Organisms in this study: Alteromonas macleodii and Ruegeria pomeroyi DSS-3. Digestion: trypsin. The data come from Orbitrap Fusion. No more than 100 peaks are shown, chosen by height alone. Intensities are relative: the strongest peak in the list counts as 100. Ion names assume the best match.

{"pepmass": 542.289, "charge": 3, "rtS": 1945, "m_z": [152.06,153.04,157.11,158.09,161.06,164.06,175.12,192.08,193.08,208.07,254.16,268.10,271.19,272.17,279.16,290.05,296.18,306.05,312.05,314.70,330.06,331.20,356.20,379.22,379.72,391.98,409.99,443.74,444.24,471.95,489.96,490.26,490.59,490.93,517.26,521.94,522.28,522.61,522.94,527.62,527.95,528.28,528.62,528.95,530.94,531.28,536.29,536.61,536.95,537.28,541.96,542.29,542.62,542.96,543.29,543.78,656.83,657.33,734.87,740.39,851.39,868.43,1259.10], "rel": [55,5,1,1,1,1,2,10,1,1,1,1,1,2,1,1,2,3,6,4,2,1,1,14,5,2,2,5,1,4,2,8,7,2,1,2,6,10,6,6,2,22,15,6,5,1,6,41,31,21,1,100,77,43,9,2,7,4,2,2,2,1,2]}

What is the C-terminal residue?
Arginine, symbol R.

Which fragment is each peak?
[(542.29, "precursor+++"), (542.62, "precursor+++ isotope"), (542.96, "precursor+++ 2nd isotope"), (536.61, "precursor-NH3+++"), (536.95, "precursor-NH3+++ isotope"), (537.28, "precursor-NH3+++ 2nd isotope"), (379.22, "y6++"), (543.29, "precursor+++ 3rd isotope"), (490.26, "y12+++"), (656.83, "y11++"), (490.59, "y12+++ isotope"), (522.28, "b4-NH3"), (536.29, "precursor-H2O+++"), (443.74, "y7++"), (379.72, "y6++ isotope"), (314.70, "y5++"), (657.33, "y11++ isotope"), (175.12, "y1"), (734.87, "y12++"), (272.17, "y2"), (296.18, "b2-NH3"), (444.24, "y7++ isotope"), (868.43, "b7"), (157.11, "b2++"), (254.16, "y2-H2O"), (158.09, "y1-NH3")]

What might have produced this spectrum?
- RRPEAEEERVTPR (0.99)